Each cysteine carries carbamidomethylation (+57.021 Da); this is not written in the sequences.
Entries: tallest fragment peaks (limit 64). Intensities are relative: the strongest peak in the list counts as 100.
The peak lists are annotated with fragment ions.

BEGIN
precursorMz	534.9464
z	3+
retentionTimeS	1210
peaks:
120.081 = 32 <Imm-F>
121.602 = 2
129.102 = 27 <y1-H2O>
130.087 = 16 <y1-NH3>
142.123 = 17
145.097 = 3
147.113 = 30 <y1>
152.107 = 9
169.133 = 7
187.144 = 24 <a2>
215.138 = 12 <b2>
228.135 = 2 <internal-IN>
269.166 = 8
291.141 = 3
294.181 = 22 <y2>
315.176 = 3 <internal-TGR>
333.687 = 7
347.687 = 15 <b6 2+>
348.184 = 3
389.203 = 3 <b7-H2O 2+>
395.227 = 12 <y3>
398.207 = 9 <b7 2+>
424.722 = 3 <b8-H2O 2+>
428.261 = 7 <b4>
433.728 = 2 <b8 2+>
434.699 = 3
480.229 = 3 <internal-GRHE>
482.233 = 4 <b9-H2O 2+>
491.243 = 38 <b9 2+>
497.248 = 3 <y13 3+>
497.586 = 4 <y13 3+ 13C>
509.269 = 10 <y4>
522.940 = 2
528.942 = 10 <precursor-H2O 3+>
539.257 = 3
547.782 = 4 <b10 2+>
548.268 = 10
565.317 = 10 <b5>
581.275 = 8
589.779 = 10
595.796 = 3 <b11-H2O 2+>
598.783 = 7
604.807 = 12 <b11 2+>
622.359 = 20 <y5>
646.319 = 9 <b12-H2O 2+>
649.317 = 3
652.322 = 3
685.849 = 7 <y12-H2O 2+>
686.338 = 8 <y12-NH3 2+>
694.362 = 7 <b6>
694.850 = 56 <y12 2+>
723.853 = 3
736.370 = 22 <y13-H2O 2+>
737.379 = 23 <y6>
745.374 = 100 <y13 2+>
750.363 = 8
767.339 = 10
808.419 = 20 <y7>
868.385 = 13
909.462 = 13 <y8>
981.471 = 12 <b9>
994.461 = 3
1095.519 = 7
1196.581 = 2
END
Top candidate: LTGRHETADINTFK
ID confidence: 0.99
Bonds covered: 12 of 13 | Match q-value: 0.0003 | Order taken from the database: G3-R4

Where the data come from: Proteogenomic comparison of the nitrogen-fixing actinobacterium Frankia alni in symbiosis (Alnus glutinosa root nodules, 21 days after inoculation) with nitrogen-replete pure cultures grown on propionate and ammonium. Proteins were quantified by spectral counting to find those more or less abundant in nodules. Sample conditions: organism: Frankia alni; strain: ACN14a. The proteins had been digested by trypsin. These spectra were measured on Q Exactive HF.